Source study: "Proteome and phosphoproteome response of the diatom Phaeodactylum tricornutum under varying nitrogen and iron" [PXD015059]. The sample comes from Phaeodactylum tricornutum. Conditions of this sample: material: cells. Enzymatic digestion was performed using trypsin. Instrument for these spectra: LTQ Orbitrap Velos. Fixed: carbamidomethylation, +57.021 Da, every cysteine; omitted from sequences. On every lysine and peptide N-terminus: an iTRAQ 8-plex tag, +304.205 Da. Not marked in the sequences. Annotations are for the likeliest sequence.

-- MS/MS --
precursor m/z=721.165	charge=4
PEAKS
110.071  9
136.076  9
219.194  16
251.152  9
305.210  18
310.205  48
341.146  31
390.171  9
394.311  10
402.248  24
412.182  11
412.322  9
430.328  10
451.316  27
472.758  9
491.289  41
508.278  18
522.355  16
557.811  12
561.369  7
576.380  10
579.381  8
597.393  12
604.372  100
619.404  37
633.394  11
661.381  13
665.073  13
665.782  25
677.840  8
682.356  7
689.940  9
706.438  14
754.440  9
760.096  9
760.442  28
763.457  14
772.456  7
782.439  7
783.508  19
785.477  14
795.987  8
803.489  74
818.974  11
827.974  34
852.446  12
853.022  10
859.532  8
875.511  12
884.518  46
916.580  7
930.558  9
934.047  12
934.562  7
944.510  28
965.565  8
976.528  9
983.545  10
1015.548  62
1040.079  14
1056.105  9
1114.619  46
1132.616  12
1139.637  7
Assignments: b2 (604.372) | y5 (803.489) | b7 (1015.548) | y3++ (310.205) | y13++ (884.518) | b8 (1114.619) | b1 (491.289) | y3 (619.404) | y12++ (827.974) | int. PAGD (341.146) | b6 (944.510) | y1 (451.316) | y5++ (402.248) | intact tag (305.210) | y2 (522.355) | y11++ (763.457) | y4 (706.438) | y5-H2O (785.477) | b16++ (1040.079) | y14++ (934.047) | y13-H2O++ (875.511) | y12-H2O++ (818.974) | int. PAGDA (412.182) | y9++ (633.394) | a2 (576.380) | b15++ (983.545) | y19+++ (760.096) | y10++ (689.940) | y11-H2O++ (754.440) | imm(H) (110.071) | b4 (772.456) | y6 (916.580) | y19++ (1139.637)
ID: WLPAGDAVLEM(ox)IVLHLPSPAK (confidence 99%)
Mods: oxidation on M11
Molecular formula: C120[13C]14H217N31[15N]2O34S
Intensity explained: 70%
Backbone bonds with an ion: 16 of 20